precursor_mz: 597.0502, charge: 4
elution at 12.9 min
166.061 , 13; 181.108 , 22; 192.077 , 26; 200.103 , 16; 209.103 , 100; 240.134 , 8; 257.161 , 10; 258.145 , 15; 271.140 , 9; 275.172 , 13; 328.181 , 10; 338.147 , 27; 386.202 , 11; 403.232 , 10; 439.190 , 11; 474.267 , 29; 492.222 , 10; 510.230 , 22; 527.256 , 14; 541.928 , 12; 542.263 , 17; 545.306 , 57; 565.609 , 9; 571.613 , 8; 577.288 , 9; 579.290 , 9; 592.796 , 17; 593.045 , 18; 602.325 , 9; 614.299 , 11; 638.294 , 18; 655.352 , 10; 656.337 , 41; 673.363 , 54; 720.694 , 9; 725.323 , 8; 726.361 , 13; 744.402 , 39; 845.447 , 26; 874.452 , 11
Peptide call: AHETAQSAK(cam)DKTSQTAQAAQQK (doubtful); else AHETAQSAKDK(cam)TSQTAQAAQQK (doubtful); else AHETAQSAKD(cam)KTSQTAQAAQQK (doubtful)
The doubt is over which residue is modified.
Observed mass: 2384.172 Da
Ion assignments, taking the likeliest candidate:
166.061 , 13 ?; 181.108 , 22 a2; 192.077 , 26 ?; 200.103 , 16 internal-AQ; 209.103 , 100 b2; 240.134 , 8 ?; 257.161 , 10 y2-H2O; 258.145 , 15 y2-NH3; 271.140 , 9 internal-AQA; 275.172 , 13 y2; 328.181 , 10 ?; 338.147 , 27 b3; 386.202 , 11 y3-NH3; 403.232 , 10 y3; 439.190 , 11 b4; 474.267 , 29 y4; 492.222 , 10 b5-H2O; 510.230 , 22 b5; 527.256 , 14 ?; 541.928 , 12 ?; 542.263 , 17 ?; 545.306 , 57 y5; 565.609 , 9 ?; 571.613 , 8 b16³⁺; 577.288 , 9 ?; 579.290 , 9 y21⁴⁺; 592.796 , 17 precursor-NH3⁴⁺; 593.045 , 18 precursor-NH3⁴⁺ isotope; 602.325 , 9 ?; 614.299 , 11 b17³⁺; 638.294 , 18 b6; 655.352 , 10 ?; 656.337 , 41 y6-NH3; 673.363 , 54 y6; 720.694 , 9 ?; 725.323 , 8 b7; 726.361 , 13 y20³⁺; 744.402 , 39 y7; 845.447 , 26 y8; 874.452 , 11 y16²⁺

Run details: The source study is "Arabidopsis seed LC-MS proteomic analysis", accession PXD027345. Source organism: Arabidopsis thaliana. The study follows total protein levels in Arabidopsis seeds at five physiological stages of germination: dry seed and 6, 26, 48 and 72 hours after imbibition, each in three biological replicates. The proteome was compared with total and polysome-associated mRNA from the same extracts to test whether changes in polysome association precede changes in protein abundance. The sample: strain: Columbia-0; material: germinating seeds; genotype: wild type; extract: total protein, chloroform/methanol precipitation, tryptic digest. Protein cleavage by trypsin. The mass spectrometer used was Q Exactive HF, with HCD as the fragmentation method.